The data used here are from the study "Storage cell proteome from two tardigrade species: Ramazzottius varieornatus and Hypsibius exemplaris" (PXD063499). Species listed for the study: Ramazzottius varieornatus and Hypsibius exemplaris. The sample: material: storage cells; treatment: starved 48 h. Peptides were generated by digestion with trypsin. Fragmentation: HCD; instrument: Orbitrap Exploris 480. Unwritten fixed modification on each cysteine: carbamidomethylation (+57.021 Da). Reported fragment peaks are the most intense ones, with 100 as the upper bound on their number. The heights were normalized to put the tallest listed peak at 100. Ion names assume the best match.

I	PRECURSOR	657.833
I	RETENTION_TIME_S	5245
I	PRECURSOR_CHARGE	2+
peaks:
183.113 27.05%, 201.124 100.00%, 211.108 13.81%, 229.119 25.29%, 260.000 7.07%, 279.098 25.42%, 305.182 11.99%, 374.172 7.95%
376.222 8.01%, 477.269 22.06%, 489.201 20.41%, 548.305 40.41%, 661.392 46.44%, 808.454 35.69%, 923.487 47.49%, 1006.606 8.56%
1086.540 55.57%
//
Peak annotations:
201.124	a2
1086.540	y10
923.487	y9
661.392	y7
548.305	y6
808.454	y8
279.098	internal YD
229.119	b2
477.269	y5
489.201	b4-H2O
211.108	b2-H2O
305.182	y3
376.222	y4
374.172	b3-H2O
Assignment: EVYDFLATASAK
Estimated probability: 0.99
Lower-ranked matches: none close
Molecular formula: C60H91N13O20
Theoretical neutral mass: 1313.6503 Da
Intensity explained: 92%
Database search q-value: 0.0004
Species: Hypsibius exemplaris
Precursor neutral mass: 1313.651 Da